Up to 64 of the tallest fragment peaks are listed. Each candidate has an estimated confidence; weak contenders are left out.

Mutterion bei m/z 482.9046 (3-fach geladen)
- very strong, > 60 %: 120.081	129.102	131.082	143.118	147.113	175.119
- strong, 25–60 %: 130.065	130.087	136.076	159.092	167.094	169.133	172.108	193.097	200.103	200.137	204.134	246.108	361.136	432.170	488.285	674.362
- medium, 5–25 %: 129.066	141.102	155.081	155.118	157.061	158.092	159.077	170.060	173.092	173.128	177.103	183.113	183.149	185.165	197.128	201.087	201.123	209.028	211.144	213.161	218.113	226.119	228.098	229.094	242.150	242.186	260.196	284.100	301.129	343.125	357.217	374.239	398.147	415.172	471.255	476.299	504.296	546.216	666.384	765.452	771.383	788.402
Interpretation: (+57.02)-TSDANINWNNLK, probability 0.90
Mods: carbamidomethylation on the N-terminus; Chemical formula: C61H95N19O22; Theoretical neutral mass: 1445.6899 Da; Precursor mass error: +1.4 ppm; Share of listed intensity explained: 41%; Backbone bonds with an ion: 11 of 11; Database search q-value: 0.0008; Protein match: Serotransferrin (TF, Q29443); Location: 457-468; Residues the ladder does not order: none
Labelled peaks: y1-H2O at 129.102 | y1-NH3 at 130.087 | a1 at 131.082 | y1 at 147.113 | b1 at 159.077 | Imm-W at 159.092 | a2 at 218.113 | b2-H2O at 228.098 | y2-H2O at 242.186 | b2 at 246.108 | y2 at 260.196 | b3-H2O at 343.125 | y3-NH3 at 357.217 | b3 at 361.136 | y3 at 374.239 | int(NWN) at 415.172 | b4 at 432.170 | y4-NH3 at 471.255 | y4 at 488.285 | b5 at 546.216 | y5 at 674.362 | y6-NH3 at 771.383 | y6 at 788.402

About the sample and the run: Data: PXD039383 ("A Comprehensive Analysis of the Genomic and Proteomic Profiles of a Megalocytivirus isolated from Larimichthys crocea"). Organism of origin: Megalocytivirus sp. Genome sequencing and label-free proteomics of a megalocytivirus strain isolated from large yellow croaker, aimed at cataloguing the viral proteins. One run analyses the supernatant of virus-infected MFF-1 cells and one analyses sucrose-gradient purified virions. Conditions of this sample: strain: FD201807; material: supernatant of virus-infected cells; genome: OQ475017. The protease used was trypsin. Instrument: Q Exactive HF, HCD.